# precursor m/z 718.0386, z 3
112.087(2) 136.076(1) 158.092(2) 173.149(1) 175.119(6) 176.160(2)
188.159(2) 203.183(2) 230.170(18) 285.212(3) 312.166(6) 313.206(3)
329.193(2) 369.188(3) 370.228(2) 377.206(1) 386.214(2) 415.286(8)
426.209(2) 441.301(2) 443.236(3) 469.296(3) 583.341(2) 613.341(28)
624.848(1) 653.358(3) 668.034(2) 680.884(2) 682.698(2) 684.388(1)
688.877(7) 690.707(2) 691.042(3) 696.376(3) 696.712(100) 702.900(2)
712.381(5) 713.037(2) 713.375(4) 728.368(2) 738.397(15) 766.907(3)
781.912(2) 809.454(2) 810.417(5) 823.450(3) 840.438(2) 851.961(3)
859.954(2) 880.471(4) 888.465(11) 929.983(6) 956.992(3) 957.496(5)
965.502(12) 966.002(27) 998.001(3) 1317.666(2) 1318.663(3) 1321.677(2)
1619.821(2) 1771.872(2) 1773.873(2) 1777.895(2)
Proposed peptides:
1) [TMT6plex]-M[Oxidation]GVGGEAGYK[TMT6plex]DGLGGPGR (confidence 99%)
Elemental formula: C86[13C]8H152N24[15N]2O29S; Calculated mass: 2151.1148 Da; Precursor mass error: -9.7 ppm; Intensity explained: 61%; Backbone bonds with an ion: 13 of 17; Organism: Equus caballus; Neutral mass: 2151.094 Da; Stretches of unproven order: G5-E6, Y9-K10, G12-L13, P16-G17
Annotated peaks: precursor-CH4SO+++ at 696.71, y7 at 613.34, whole tag at 230.17, y17++ at 888.47, y12++ at 688.88, y1 at 175.12, y3-NH3 at 312.17, y15++ at 810.42, b6-CH4SO at 712.38, y5 at 443.24, y11++ at 653.36, b3-CH4SO at 469.30, y4-NH3 at 369.19, y8 at 728.37, y16++ at 859.95, y4 at 386.21, b2-CH4SO at 370.23, y5-NH3 at 426.21, imm. R-NH3 at 112.09, y15 at 1619.82, y14++ at 781.91, y3 at 329.19, b8-CH4SO at 840.44, y1-NH3 at 158.09, b5-CH4SO at 583.34, imm. Y at 136.08, y10++ at 624.85, b1 at 377.21

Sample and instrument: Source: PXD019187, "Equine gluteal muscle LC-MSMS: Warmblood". Taxonomy: Equus caballus. The sample: strain: Warmblood; material: gluteus medius muscle; mixed groups: myofibrillar myopathy and control horses in one TMT10 set; extract: RIPA buffer protein extract, tryptic peptides. Protein cleavage by trypsin. Instrument = Q Exactive HF.